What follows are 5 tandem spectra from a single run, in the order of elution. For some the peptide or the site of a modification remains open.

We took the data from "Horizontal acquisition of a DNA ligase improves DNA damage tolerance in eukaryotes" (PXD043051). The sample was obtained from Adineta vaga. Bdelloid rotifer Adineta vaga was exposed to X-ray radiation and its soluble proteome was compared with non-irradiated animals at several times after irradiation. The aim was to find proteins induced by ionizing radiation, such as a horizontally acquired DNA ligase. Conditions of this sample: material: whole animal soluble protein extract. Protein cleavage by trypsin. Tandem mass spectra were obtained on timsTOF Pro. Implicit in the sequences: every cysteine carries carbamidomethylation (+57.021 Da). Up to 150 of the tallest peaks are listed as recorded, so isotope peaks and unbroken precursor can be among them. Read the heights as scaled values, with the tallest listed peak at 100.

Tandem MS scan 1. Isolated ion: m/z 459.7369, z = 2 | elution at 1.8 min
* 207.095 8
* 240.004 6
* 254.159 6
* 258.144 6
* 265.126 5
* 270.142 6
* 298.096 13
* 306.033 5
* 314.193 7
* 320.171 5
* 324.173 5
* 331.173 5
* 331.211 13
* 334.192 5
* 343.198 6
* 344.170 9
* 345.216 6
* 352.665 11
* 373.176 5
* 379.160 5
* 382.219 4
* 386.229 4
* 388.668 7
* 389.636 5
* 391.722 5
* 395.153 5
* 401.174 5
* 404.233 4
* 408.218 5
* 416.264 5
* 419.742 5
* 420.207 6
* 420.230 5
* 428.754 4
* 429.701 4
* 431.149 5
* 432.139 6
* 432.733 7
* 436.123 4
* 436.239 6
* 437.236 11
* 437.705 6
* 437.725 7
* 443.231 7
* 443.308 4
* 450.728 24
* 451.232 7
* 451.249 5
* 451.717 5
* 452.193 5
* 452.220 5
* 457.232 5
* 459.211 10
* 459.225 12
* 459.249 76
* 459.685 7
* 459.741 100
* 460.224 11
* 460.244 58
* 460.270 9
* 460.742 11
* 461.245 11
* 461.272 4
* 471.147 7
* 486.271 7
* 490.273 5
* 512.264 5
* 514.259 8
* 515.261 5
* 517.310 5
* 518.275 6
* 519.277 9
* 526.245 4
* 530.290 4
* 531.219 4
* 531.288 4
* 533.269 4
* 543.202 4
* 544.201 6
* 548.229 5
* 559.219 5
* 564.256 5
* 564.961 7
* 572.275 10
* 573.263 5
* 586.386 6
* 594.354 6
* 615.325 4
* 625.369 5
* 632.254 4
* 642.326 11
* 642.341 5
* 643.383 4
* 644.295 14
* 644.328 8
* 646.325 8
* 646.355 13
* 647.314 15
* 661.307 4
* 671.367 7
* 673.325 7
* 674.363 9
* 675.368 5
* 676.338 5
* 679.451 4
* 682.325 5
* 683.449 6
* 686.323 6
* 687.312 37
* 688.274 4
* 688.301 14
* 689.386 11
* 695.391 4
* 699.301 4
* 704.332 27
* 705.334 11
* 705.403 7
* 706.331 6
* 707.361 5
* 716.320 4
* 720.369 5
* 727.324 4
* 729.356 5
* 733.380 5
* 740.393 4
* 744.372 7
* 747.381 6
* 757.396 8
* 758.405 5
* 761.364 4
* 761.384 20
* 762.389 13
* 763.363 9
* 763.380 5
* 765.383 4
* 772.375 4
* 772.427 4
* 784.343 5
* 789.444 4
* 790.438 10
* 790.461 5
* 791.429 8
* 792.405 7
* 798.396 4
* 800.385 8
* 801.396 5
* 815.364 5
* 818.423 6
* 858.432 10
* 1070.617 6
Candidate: not identified

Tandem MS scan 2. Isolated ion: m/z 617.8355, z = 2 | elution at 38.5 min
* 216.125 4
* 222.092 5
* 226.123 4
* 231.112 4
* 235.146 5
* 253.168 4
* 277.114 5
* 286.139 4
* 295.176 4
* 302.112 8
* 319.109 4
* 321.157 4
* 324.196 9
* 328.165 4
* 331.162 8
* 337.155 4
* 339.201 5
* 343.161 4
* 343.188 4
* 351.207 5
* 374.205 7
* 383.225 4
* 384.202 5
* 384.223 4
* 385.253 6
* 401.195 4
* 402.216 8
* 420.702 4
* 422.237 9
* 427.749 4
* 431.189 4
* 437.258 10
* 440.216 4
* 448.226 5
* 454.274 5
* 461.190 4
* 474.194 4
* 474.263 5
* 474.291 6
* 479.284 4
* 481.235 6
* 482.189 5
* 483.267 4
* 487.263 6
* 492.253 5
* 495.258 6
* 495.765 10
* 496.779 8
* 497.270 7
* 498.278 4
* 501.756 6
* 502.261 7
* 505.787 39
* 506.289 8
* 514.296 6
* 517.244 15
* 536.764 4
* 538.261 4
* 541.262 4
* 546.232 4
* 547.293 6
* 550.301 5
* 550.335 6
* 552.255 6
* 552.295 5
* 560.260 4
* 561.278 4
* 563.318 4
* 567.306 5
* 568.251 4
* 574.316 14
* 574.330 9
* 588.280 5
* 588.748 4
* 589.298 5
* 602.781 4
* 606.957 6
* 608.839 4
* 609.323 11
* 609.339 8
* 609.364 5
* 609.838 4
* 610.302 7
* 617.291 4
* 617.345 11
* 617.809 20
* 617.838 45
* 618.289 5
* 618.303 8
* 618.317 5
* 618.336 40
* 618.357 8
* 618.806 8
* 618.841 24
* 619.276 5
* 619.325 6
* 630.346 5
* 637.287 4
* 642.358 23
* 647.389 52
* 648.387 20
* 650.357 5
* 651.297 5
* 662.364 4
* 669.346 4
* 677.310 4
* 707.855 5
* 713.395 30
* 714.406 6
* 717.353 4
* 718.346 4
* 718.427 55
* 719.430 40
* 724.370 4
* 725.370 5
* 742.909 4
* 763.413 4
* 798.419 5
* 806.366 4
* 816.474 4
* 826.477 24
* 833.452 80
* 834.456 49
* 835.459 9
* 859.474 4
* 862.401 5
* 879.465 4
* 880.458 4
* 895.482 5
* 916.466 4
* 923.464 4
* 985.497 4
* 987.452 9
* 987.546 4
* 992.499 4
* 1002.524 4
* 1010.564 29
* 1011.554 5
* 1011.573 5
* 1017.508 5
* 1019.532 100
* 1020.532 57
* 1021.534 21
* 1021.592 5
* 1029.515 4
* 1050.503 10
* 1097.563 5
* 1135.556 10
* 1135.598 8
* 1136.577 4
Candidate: SKWDAPVYIR (95%)
Precursor mass error: +4.7 ppm | Share of listed intensity explained: 39%
Interpreted peaks: 324.196 y5++, 351.207 y6-NH3++, 384.202 b3-H2O, 402.216 b3, 501.756 y8-NH3++, 517.244 b4, 550.335 y4, 574.316 y9++, 588.280 b5, 609.323 p-NH3++, 647.389 y5, 648.387 y5 M+1, 718.427 y6, 719.430 y6 M+1, 833.452 y7, 834.456 y7 M+1, 835.459 y7 M+2, 1019.532 y8, 1020.532 y8 M+1, 1021.534 y8 M+2

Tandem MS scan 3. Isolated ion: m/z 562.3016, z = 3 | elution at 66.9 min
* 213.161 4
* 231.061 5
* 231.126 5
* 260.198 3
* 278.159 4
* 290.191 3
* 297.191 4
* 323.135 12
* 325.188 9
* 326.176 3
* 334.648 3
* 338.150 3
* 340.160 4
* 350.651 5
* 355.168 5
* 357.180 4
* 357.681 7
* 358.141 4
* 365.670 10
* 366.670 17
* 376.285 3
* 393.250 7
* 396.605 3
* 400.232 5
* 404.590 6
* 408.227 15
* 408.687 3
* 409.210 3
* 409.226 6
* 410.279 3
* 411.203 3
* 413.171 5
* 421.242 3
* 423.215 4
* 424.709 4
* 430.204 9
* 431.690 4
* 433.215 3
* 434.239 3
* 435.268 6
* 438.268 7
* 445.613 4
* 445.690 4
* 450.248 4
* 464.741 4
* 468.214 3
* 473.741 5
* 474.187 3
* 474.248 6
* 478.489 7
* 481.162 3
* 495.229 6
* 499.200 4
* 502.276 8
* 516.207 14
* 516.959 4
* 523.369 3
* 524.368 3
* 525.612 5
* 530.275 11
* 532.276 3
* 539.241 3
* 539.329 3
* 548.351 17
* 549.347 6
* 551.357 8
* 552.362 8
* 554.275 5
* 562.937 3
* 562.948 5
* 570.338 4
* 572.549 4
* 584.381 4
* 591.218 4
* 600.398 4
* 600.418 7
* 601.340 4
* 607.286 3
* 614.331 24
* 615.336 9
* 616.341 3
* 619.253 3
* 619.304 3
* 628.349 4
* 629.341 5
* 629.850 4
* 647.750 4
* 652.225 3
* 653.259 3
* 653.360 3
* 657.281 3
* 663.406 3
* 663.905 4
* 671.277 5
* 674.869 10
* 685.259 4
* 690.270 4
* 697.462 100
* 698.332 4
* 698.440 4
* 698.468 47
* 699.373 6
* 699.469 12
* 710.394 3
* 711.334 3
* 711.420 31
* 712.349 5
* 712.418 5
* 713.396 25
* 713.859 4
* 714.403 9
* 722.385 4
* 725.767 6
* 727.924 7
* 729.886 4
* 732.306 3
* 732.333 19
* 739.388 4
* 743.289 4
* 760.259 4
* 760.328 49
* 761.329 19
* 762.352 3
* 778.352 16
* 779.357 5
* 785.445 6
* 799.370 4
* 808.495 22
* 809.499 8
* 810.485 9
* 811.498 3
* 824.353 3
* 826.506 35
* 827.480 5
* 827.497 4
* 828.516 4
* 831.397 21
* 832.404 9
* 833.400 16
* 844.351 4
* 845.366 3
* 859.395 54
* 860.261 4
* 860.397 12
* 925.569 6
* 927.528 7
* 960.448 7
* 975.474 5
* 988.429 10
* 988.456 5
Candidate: no confident match

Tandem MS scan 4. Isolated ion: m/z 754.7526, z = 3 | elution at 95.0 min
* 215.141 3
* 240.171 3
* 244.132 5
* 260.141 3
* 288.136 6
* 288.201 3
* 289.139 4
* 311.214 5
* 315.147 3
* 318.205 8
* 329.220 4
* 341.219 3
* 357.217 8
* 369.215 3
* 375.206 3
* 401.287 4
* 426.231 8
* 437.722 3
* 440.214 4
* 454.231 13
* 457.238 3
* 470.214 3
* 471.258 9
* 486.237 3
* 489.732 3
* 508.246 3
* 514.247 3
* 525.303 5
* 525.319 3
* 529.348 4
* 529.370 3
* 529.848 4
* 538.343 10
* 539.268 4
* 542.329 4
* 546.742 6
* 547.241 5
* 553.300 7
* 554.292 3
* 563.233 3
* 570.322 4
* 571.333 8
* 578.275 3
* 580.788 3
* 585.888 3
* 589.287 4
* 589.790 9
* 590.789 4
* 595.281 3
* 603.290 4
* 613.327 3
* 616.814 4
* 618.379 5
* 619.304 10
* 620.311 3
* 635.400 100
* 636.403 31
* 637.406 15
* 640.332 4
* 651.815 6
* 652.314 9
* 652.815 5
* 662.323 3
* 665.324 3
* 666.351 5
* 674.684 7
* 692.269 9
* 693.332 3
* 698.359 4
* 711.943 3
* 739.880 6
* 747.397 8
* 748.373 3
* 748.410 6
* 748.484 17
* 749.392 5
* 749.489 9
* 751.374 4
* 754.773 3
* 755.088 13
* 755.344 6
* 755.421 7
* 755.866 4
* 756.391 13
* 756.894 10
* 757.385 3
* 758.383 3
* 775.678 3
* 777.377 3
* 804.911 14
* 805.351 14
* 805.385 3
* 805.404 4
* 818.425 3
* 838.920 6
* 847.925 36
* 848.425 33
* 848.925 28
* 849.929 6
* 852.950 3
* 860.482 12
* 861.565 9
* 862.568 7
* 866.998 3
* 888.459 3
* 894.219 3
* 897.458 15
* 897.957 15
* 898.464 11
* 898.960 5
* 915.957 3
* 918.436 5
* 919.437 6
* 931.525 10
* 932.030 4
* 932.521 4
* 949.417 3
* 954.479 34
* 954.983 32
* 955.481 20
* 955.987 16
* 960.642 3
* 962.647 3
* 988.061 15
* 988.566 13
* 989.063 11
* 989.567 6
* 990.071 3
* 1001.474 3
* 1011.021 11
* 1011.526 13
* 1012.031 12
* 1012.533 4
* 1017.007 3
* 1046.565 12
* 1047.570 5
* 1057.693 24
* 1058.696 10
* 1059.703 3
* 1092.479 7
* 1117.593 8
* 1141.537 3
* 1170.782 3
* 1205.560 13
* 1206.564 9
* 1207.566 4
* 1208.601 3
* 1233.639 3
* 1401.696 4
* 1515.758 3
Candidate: unknown

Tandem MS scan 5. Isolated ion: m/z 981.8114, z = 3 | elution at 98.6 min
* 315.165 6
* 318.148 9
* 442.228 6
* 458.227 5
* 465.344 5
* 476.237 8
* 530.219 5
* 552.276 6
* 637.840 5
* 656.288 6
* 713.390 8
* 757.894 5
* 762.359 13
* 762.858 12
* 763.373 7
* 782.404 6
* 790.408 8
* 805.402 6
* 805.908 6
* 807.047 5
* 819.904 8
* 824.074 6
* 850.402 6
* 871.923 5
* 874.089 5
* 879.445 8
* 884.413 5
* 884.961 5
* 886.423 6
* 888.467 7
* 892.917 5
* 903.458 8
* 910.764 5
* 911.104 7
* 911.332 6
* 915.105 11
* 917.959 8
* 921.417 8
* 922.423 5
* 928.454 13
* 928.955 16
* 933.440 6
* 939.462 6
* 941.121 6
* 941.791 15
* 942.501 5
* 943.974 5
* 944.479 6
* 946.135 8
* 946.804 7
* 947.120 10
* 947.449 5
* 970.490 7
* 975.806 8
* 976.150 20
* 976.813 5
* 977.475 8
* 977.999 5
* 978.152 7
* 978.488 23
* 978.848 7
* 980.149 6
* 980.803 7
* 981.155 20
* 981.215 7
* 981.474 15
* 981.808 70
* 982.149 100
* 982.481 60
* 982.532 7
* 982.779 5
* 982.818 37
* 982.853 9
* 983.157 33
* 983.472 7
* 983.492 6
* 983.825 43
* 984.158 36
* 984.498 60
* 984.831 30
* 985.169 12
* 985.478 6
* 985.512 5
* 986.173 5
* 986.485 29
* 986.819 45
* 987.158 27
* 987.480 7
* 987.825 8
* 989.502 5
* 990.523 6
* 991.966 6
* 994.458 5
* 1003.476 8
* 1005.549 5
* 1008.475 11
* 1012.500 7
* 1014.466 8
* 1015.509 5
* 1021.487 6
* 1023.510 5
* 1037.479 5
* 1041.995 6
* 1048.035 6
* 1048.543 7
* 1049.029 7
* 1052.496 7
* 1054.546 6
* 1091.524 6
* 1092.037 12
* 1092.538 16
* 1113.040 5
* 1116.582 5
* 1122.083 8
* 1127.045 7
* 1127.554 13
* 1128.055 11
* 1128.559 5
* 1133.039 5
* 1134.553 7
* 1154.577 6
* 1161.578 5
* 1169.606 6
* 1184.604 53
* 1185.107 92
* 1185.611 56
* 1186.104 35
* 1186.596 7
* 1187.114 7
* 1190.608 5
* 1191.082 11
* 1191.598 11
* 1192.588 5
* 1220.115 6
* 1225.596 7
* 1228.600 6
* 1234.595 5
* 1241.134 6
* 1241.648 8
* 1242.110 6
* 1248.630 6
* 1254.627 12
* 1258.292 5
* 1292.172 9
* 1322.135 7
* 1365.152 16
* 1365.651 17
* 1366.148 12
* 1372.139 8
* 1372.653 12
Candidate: TLSSSSQASIEIDSLHEGIDFYSTVTR (45%); alternatively TLSSSSQASIEIDSLHEGVDFYSTITR (20%)
More than one peptide fits the precursor and some of the fragments.
Interpreted peaks (top candidate): 458.227 b5-H2O, 476.237 b5, 762.359 b8, 819.904 b16-H2O++, 884.413 b17-H2O++, 917.959 y16-H2O++, 975.806 p-H2O+++, 976.150 p-NH3+++, 978.488 b19++, 1048.035 y18++, 1048.543 y18++ M+1, 1091.524 b11, 1127.045 y20++, 1127.554 y20++ M+1, 1128.055 y20++ M+2, 1128.559 y20++ M+3, 1191.082 b22++, 1225.596 y22-H2O++, 1234.595 b23++, 1365.152 y25++, 1365.651 y25++ M+1, 1366.148 y25++ M+2